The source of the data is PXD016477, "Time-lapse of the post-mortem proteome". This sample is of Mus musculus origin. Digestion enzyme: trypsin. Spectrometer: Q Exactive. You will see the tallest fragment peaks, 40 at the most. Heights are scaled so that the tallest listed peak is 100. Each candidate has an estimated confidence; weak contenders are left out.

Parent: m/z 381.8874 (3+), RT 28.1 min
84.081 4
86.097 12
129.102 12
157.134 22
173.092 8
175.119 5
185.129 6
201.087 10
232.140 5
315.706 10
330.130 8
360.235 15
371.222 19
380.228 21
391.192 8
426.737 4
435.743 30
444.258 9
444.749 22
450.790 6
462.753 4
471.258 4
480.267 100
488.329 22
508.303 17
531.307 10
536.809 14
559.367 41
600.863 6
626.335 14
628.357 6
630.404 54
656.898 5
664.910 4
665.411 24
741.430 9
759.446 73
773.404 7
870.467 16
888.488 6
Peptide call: ALAEEAAKKGR, 0.99
Chemical formula: C48H86N16O16; Precursor error: -0.3 ppm; Protein match: Laminin subunit gamma-1 (Lamc1, P02468); Residues: 1345-1355; Organism: Mus musculus; Neutral mass: 1142.640 Da
Identified fragments: y9²⁺ at 480.267 | y7 at 759.446 | y6 at 630.404 | y5 at 559.367 | y8-H2O²⁺ at 435.743 | y8²⁺ at 444.749 | a2 at 157.134 | y4 at 488.329 | y7²⁺ at 380.228 | y7-H2O²⁺ at 371.222 | y3 at 360.235 | y10²⁺ at 536.809 | immonium L/I at 86.097 | internal AE at 201.087 | y6²⁺ at 315.706 | y7-H2O at 741.430 | internal AEE at 330.130 | internal AE-CO at 173.092 | y8 at 888.488 | b2 at 185.129 | y2 at 232.140 | y1 at 175.119 | immonium K-NH3 at 84.081 | y9-H2O²⁺ at 471.258